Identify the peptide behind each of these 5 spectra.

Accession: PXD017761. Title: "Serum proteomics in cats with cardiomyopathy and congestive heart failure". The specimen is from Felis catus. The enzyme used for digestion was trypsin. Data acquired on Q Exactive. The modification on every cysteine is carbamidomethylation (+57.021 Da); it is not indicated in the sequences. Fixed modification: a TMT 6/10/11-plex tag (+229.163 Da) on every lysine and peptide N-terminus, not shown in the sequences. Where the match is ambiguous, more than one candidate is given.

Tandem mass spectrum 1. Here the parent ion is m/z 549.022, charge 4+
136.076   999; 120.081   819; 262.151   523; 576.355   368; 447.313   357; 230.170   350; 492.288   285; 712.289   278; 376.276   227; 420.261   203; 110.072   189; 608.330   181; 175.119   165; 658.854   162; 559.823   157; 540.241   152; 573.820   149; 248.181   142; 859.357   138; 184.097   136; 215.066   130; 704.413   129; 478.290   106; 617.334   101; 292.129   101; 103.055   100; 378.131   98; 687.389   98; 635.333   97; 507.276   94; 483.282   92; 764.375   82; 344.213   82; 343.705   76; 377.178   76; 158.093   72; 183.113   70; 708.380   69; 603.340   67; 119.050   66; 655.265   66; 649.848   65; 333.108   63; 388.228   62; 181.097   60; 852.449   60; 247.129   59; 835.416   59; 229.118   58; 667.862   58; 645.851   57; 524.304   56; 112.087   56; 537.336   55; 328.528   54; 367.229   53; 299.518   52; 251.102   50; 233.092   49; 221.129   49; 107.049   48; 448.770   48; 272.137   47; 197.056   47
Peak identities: y1 at 175.119; y2 at 262.151; y3 at 377.178; y4 at 540.241; y5 at 655.265; y6 at 712.289; y7 at 859.357; b1 at 367.229; b3^2 at 420.261; b4^2 at 448.770; b4^3 at 299.518; b5^2 at 492.288; b5^3 at 328.528; b6^2 at 573.820; b7^2 at 617.334; b8^2 at 667.862; y1-NH3 at 158.093; b5-H2O^2 at 483.282; b7-H2O^2 at 608.330; b8-H2O^2 at 658.854; internal SY-H2O at 233.092; internal SY at 251.102; H immonium at 110.072; R-NH3 immonium at 112.087; F immonium at 120.081; Y immonium at 136.076; whole tag at 230.170
Putative peptide: HKDGSYSTFGDYDSR (confidence 99%)
Intensity explained: 59%
Bonds covered: 13 of 14
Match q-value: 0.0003
From protein: Pregnancy zone protein-like (PZP, A0ABI7YCX2)

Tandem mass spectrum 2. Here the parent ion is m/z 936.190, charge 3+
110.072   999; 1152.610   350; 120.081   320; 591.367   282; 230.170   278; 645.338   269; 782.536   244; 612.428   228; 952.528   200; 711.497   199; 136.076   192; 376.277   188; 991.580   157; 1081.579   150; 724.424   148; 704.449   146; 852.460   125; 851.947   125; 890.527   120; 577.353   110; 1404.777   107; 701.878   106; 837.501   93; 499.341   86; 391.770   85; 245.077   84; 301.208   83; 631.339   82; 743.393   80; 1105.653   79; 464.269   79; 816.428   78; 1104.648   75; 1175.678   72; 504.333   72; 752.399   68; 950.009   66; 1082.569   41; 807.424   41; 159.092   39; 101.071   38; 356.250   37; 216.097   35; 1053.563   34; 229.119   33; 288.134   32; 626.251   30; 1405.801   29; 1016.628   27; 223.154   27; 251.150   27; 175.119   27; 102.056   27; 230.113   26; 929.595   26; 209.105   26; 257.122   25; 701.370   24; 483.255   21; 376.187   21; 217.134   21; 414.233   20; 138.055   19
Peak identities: y1 at 376.277; y2 at 504.333; y3 at 591.367; y4 at 704.449; y5 at 890.527; y6 at 991.580; y7 at 1104.648; y8 at 1175.678; b1 at 301.208; b2 at 464.269; b3 at 577.353; b4 at 724.424; b5 at 837.501; b6 at 952.528; b7 at 1081.579; b8 at 1152.610; b9^2 at 645.338; b10^2 at 701.878; b11^2 at 752.399; b12^2 at 816.428; b13^2 at 851.947; b11-H2O^2 at 743.393; b12-H2O^2 at 807.424; b15-H2O^2 at 950.009; internal AH at 209.105; internal SQ at 216.097; internal HI-CO at 223.154; internal ID at 229.119; internal TQ at 230.113; internal DE at 245.077; internal HI at 251.150; internal TW at 288.134; internal FID at 376.187; internal ITQA at 414.233; Q immonium at 101.071; E immonium at 102.056; H immonium at 110.072; F immonium at 120.081; Y immonium at 136.076; W immonium at 159.092; whole tag at 230.170; y7 isotope at 1105.653
Putative peptide: AYIFIDEAHITQALTWLSQK (confidence 99%)
Intensity explained: 78%
Bonds covered: 19 of 19
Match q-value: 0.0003
From protein: Alpha-2-macroglobulin (A2M, A0ABI7YCN6)

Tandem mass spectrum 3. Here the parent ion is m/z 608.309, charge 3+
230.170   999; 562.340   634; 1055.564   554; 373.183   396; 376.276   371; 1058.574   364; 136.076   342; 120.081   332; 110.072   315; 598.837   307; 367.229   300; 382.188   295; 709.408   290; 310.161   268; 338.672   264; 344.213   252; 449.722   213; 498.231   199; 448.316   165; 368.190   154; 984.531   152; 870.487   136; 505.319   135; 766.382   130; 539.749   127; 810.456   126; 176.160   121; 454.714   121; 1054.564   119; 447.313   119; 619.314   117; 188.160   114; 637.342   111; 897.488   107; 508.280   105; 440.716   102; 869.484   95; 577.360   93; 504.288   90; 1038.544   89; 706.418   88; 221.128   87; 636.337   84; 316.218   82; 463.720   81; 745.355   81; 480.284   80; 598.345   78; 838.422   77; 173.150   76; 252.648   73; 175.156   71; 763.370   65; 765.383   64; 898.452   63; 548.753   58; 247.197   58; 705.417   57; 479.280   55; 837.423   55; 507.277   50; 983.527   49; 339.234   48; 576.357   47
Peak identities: y1 at 376.276; y2 at 505.319; y3 at 562.340; y4 at 709.408; y5 at 810.456; y6 at 897.488; b1 at 367.229; b2 at 504.288; b2^2 at 252.648; b3 at 619.314; b3^2 at 310.161; b4^2 at 338.672; b5 at 763.370; b5^2 at 382.188; b6^2 at 463.720; b5-H2O at 745.355; b5-H2O^2 at 373.183; b6-H2O^2 at 454.714; b7-H2O^2 at 498.231; b8-H2O^2 at 548.753; a1 at 339.234; H immonium at 110.072; F immonium at 120.081; Y immonium at 136.076; whole tag at 230.170
Putative peptide: HHDGSYSTFGEK (confidence 99%)
Intensity explained: 56%
Bonds covered: 11 of 11
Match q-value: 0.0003
From protein: Alpha-2-macroglobulin (A2M, A0ABI7YCN6)

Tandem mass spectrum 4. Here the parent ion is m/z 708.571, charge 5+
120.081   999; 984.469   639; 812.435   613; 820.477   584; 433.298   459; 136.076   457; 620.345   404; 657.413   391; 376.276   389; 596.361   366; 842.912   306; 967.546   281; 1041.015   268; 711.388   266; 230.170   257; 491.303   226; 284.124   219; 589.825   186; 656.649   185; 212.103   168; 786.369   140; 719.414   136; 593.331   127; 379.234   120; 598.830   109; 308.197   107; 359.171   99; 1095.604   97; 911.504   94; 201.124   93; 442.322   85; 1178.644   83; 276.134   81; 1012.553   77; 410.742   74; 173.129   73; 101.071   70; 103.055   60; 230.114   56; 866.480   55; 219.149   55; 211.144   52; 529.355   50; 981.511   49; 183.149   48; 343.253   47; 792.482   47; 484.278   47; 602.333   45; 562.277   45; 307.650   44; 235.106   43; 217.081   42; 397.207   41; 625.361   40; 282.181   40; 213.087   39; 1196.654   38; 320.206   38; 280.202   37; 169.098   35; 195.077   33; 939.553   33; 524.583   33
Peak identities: y1 at 376.276; y2 at 491.303; y3 at 620.345; y4 at 719.414; y5 at 866.480; y6 at 981.511; b3^2 at 307.650; b11^2 at 786.369; b11^3 at 524.583; b12^2 at 842.912; b12^3 at 562.277; b15^2 at 984.469; b15^3 at 656.649; b16^2 at 1041.015; y3-H2O at 602.333; internal LPA at 282.181; internal PAD at 284.124; internal LPP at 308.197; internal PPLA at 379.234; internal LPAD at 397.207; internal PPLAVD at 593.331; F immonium at 120.081; whole tag at 230.170
Putative peptide: SHCISEVERDELPADLPPLAVDFVEDK (confidence 90%)
Intensity explained: 46%
Bonds covered: 11 of 26
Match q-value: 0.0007
From protein: Albumin (ALB, P49064)

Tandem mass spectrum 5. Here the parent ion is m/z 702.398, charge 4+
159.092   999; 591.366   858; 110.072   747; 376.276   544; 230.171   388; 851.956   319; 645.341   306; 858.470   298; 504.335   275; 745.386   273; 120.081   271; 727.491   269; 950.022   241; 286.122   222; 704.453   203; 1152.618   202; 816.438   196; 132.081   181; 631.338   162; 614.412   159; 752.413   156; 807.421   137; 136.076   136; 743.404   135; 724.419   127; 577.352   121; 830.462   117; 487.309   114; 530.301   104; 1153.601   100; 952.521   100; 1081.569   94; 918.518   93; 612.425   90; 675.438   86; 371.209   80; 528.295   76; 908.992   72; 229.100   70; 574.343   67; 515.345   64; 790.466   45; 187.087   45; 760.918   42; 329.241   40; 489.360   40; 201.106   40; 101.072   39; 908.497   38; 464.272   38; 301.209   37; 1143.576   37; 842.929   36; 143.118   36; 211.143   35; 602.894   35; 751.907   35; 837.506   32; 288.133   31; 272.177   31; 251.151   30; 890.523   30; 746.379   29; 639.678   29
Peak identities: y1 at 376.276; y2 at 504.335; y3 at 591.366; y4 at 704.453; y5 at 890.523; b1 at 301.209; b2 at 464.272; b3 at 577.352; b4 at 724.419; b5 at 837.506; b6 at 952.521; b7 at 1081.569; b8 at 1152.618; b9^2 at 645.341; b11^2 at 752.413; b12^2 at 816.438; b13^2 at 851.956; b14^2 at 908.497; y2-NH3 at 487.309; y3-NH3 at 574.343; b11-H2O^2 at 743.404; b12-H2O^2 at 807.421; b15-H2O^2 at 950.022; internal HI at 251.151; internal TW at 288.133; Q immonium at 101.072; H immonium at 110.072; F immonium at 120.081; Y immonium at 136.076; W immonium at 159.092; whole tag at 230.171; b14^2 isotope at 908.992
Putative peptide: AYIFIDEAHITQALTWLSQK (confidence 99%)
Intensity explained: 70%
Bonds covered: 18 of 19
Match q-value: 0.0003
From protein: Alpha-2-macroglobulin (A2M, A0ABI7YCN6)
Probable second peptide in the scan: VVSVLPILHQDWLK (3+, m/z 702.44): y2 at 489.360; b4 at 614.412; y3 at 675.438; b5 at 727.491; y4 at 790.466